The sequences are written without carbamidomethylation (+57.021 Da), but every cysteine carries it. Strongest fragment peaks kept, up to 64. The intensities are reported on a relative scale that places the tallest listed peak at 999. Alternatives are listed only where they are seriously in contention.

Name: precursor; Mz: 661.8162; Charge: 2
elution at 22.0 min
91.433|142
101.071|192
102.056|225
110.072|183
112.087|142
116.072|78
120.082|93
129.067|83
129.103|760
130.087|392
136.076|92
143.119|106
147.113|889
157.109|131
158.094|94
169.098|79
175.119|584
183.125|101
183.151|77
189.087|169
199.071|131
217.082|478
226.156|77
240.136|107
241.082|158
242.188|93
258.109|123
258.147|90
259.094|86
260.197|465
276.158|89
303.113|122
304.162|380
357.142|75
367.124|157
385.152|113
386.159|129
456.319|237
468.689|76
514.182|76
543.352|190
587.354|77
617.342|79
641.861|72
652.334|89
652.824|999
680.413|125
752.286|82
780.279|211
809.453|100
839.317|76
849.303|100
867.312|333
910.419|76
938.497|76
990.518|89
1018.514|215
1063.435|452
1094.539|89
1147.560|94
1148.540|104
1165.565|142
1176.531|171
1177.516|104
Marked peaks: y1 (147.113), y1-18 (129.103), y2 (260.197), b10 (1063.435), y1-17 (130.087), b8 (867.312), y4 (456.319), immonium E (102.056), b7 (780.279), immonium Q (101.071), y5 (543.352), immonium H (110.072), b4-18 (367.124), y6 (680.413), y7 (809.453), b8-18 (849.303), y2-18 (242.188), a7 (752.286), a8 (839.317), b5 (514.182), y8 (938.497)
Match: [Gln->pyro-Glu]-QGSEEEHSPVLK
P(correct): 99%
Calculated monoisotopic mass: 1321.6150 Da
Explained intensity: 45%
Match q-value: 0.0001
Protein match: Synaptotagmin-like protein 2 (Sytl2, Q99N50)
Organism: Mus musculus
Measured neutral mass: 1321.618 Da
Stretches of unproven order: Q1-E4, P9-V10

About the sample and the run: Material from Mus musculus was analysed. Streptavidin bead pull-down of biotinylated proteins from TurboID-MFN2 expressing cells; LC-MS/MS on Q Exactive. Experimental condition: strain: B16F10; material: cells; genotype: stable expression of TurboID-MFN2; extract: streptavidin pull-down of biotinylated proteins. Proteins were subjected to digestion with trypsin. The instrument was Q Exactive, and the fragmentation method was HCD.